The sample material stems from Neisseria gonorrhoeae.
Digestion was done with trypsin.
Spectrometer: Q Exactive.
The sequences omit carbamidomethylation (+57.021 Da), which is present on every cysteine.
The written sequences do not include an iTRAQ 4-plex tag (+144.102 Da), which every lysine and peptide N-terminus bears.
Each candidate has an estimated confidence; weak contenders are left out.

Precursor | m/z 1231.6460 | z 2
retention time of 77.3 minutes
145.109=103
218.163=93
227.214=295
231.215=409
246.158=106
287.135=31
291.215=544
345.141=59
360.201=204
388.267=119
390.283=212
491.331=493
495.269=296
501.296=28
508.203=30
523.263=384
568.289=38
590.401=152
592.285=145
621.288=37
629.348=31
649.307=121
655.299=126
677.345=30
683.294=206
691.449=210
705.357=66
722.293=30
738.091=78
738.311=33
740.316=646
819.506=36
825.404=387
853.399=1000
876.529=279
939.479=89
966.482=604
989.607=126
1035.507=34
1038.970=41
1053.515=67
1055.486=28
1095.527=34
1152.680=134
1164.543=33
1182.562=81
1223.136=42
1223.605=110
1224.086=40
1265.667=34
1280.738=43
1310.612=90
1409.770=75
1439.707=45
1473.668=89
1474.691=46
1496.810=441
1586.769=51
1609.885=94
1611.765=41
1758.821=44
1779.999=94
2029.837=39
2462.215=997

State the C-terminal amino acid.
Lysine [K].

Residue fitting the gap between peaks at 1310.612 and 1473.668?
The step is 163.056; tyrosine (Y) has residue mass 163.063 and matches it.

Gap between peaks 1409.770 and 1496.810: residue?
The gap equals 87.040 and corresponds to serine (S), which has a residue mass of 87.032.

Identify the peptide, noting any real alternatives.
TNYCGLISEQYLGQTVTVK
Probability correct: 99%

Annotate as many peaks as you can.
145.109 -> intact tag, 218.163 -> a1, 246.158 -> b1, 287.135 -> internal-GQT, 291.215 -> y1, 345.141 -> internal-SEQ, 360.201 -> b2, 390.283 -> y2, 491.331 -> y3, 495.269 -> a3, 508.203 -> internal-SEQY, 523.263 -> b3, 590.401 -> y4, 655.299 -> a4, 683.294 -> b4, 691.449 -> y5, 740.316 -> b5, 819.506 -> y6, 825.404 -> a6, 853.399 -> b6, 876.529 -> y7, 966.482 -> b7, 989.607 -> y8, 1035.507 -> b8-H2O, 1053.515 -> b8, 1152.680 -> y9, 1164.543 -> b9-H2O, 1182.562 -> b9, 1223.136 -> precursor-NH3++, 1280.738 -> y10, 1310.612 -> b10, 1409.770 -> y11, 1473.668 -> b11, 1496.810 -> y12, 1586.769 -> b12, 1609.885 -> y13, 1779.999 -> y15

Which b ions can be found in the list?
b1, b2, b3, b4, b5, b6, b7, b8, b9, b10, b11 and b12.

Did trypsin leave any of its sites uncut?
Missed sites: 0.

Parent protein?
Aspartate--tRNA(Asp/Asn) ligase (aspS, B4RPA1), residues 3 to 21.